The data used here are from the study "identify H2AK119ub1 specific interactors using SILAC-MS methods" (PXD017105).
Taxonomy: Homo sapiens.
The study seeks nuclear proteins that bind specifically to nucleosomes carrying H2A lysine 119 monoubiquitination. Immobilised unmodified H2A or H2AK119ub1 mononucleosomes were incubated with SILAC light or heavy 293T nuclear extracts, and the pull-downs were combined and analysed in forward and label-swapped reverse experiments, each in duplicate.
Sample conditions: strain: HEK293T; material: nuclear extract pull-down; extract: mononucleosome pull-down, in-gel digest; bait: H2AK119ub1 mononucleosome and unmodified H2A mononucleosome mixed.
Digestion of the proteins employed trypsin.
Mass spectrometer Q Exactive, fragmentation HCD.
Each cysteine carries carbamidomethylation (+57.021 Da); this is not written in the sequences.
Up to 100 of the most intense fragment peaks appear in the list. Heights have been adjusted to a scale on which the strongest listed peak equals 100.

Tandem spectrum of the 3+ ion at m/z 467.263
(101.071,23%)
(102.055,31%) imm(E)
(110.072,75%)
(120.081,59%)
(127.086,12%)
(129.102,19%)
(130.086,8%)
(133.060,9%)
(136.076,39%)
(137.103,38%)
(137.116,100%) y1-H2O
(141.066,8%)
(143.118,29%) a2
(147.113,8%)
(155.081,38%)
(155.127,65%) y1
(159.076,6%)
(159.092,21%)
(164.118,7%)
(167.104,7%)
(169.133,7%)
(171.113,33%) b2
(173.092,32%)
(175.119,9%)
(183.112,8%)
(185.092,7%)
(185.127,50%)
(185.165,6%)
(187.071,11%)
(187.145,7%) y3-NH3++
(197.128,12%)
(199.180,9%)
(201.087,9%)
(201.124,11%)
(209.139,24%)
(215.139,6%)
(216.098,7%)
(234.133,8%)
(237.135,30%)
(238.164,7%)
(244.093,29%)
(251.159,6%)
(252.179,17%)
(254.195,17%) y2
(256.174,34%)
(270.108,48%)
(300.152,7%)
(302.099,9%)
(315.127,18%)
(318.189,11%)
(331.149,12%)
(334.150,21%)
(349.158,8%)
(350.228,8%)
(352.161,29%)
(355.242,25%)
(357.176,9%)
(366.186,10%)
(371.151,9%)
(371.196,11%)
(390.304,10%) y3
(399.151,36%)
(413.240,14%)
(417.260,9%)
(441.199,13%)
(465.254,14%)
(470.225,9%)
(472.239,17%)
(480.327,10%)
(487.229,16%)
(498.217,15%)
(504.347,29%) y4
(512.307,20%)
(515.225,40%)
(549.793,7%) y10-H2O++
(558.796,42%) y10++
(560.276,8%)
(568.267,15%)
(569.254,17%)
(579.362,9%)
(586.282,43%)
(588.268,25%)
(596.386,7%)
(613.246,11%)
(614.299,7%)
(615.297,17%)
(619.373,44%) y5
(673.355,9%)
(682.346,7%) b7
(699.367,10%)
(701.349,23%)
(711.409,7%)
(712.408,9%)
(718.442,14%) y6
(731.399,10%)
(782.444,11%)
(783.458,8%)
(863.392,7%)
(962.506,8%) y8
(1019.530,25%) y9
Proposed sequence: LGLPGDEVDNK(+8.01)VK(+8.01) (99%)
Molecular formula: C48[13C]12H102N12[15N]4O21
Share of listed intensity explained: 25%
Bond coverage: 10 of 12
Observed mass: 1398.767 Da